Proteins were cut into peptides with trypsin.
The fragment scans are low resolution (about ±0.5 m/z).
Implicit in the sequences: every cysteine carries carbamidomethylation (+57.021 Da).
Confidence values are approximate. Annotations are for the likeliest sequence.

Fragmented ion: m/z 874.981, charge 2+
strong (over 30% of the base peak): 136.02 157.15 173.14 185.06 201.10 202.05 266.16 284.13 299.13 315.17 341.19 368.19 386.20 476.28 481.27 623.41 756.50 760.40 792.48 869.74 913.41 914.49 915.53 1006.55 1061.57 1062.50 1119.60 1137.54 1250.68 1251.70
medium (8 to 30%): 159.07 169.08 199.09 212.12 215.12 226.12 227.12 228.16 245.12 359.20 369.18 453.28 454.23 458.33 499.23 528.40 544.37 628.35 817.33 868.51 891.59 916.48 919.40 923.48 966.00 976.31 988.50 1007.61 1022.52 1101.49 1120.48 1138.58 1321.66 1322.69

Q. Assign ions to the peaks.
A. 245.12 is y2, 623.41 is y5, 760.40 is y6, 923.48 is y7, 1022.52 is y8, 1137.54 is y9, 1250.68 is y10, 185.06 is b2, 299.13 is b3, 386.20 is b4, 499.23 is b5, 227.12 is y2-18, 453.28 is y7-18^2, 368.19 is b4-18, 481.27 is b5-18, 157.15 is a2, 136.02 is immonium Y, 1138.58 is y9 M+1, 1251.70 is y10 M+1

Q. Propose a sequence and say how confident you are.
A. ALNSIIDVYHKYSLI - near certain, 99%